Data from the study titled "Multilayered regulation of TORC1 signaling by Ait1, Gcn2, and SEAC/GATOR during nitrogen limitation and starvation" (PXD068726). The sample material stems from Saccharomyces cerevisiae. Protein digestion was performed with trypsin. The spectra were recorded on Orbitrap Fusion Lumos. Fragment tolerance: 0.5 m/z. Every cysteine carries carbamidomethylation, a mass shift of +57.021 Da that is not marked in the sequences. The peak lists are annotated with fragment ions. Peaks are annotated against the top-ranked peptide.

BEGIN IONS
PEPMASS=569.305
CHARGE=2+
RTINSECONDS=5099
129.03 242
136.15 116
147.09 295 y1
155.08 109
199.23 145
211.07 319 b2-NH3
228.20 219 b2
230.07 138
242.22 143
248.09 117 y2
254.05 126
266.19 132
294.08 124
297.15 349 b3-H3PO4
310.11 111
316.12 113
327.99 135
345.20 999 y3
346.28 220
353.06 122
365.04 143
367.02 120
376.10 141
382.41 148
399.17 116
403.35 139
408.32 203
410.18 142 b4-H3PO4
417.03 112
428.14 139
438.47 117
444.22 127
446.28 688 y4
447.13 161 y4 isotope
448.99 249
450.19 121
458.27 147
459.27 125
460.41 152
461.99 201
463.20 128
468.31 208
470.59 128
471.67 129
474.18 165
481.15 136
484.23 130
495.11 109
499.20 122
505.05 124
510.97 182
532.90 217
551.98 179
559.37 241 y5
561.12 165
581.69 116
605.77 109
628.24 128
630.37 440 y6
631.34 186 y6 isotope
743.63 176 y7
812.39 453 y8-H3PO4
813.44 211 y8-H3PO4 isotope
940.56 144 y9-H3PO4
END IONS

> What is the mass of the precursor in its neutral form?
1136.595 Da. Working: subtract the proton mass 1.00728 from the m/z, then multiply by 2.

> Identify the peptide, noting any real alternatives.
VQS(+79.97)IAITPTK
Conf.: almost certain, 99%
Competing matches: n/a

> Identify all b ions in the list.
b2.

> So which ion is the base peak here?
The ion y3 accounts for m/z 345.20: the last 3 residues (PTK), charge 1+.